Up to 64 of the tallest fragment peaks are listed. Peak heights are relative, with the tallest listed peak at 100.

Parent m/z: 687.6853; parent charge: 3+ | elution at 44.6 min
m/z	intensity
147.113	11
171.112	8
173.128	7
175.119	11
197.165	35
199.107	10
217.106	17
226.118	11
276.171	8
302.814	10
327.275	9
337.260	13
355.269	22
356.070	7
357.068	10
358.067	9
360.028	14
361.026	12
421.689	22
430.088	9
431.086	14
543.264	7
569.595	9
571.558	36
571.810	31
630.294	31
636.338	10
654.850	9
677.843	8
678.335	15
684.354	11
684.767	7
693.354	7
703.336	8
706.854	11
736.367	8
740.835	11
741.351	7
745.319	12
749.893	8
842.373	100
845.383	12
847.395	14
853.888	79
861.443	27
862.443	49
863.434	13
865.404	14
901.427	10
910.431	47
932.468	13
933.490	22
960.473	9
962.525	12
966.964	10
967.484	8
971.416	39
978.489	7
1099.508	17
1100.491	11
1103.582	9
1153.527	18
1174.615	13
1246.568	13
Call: KILPESFFKEPDSGSHSR - very strong, 99%
Error: +0.7 ppm; Intensity explained: 47%; From protein: WW domain-containing transcription regulator protein 1 (Wwtr1, Q9EPK5); Location: 46-63; Precursor neutral mass: 2060.034 Da; Residues the ladder does not order: P4-E5, S6-F7, G14-S17
Assignments:
- 175.119: y1+ +R
- 543.264: y5+
- 630.294: y6+ +S
- 745.319: y7+ +D
- 842.373: y8+ +P
- 421.689: y8++
- 971.416: y9+ +E
- 1099.508: y10+ +K
- 1246.568: y11+ +F
- 740.835: y13++ +SF
- 853.888: y15++ +PE
- 569.595: y15+++
- 910.431: y16++ +L
- 966.964: y17++ +I
- 355.269: b3+ +KIL
- 962.525: b8+
- 845.383: y15-NH3++
- 901.427: y16-H2O++
- 337.260: b3-H2O+
- 327.275: a3+
- 276.171: FK internal
- 736.367: PESFFK internal

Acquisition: The analysed material came from Mus musculus. Experimental condition: strain: NRAS-mutated mouse melanoma cells; material: cultured melanoma cells; medium: HAM F-12 with 10% fetal bovine serum; extract: anti-ARAF immunoprecipitation, on-bead tryptic digest. The proteins were cleaved with trypsin. The mass spectrometer used was Q Exactive HF-X, with HCD as the fragmentation method.